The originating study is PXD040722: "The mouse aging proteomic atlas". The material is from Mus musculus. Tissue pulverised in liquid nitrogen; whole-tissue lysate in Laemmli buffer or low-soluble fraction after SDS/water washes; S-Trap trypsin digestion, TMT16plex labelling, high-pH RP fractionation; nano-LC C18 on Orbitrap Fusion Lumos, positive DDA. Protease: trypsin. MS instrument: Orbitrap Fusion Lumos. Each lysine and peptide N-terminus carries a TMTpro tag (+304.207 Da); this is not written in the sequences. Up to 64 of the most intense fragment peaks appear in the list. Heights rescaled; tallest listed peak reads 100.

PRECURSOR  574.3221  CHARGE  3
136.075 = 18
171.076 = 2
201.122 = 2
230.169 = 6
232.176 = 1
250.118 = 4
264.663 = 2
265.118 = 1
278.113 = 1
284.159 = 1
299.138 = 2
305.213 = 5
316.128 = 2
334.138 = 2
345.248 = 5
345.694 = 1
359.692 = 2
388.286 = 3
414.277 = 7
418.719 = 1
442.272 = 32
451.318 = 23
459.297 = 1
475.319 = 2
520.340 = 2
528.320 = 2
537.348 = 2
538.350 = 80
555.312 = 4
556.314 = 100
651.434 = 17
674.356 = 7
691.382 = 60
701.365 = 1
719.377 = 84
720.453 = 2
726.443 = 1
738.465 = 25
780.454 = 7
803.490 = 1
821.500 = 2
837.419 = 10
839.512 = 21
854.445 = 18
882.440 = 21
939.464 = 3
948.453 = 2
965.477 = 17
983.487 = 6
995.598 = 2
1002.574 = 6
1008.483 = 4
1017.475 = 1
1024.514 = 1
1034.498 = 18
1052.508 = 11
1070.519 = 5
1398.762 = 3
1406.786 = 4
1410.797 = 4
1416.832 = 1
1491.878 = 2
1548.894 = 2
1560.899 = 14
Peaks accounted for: 451.32 (y1), 538.35 (y2), 651.43 (y3), 738.47 (y4), 839.51 (y5), 1002.57 (y6), 442.27 (b1), 556.31 (b2), 719.38 (b3), 882.44 (b4), 983.49 (b5), 1070.52 (b6), 520.34 (y2-H2O), 720.45 (y4-H2O), 821.50 (y5-H2O), 701.37 (b3-H2O), 965.48 (b5-H2O), 1052.51 (b6-H2O), 414.28 (a1), 528.32 (a2), 691.38 (a3), 854.45 (a4), 201.12 (int SI), 250.12 (int NY-CO), 265.12 (int YT), 278.11 (int NY), 136.08 (imm(Y)), 305.21 (cleaved tag)
Peptide matches:
1) HNYYTSISK | 99%
Chemical formula: C66[13C]14H123N15[15N]4O22; Calculated monoisotopic mass: 1719.9441 Da; Share of listed intensity explained: 82%; Backbone bonds with an ion: 8 of 8; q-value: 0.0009; From protein: Phosphoglycerate mutase 2 (Pgam2, O70250); Position in protein: 130-138; Observed mass: 1719.944 Da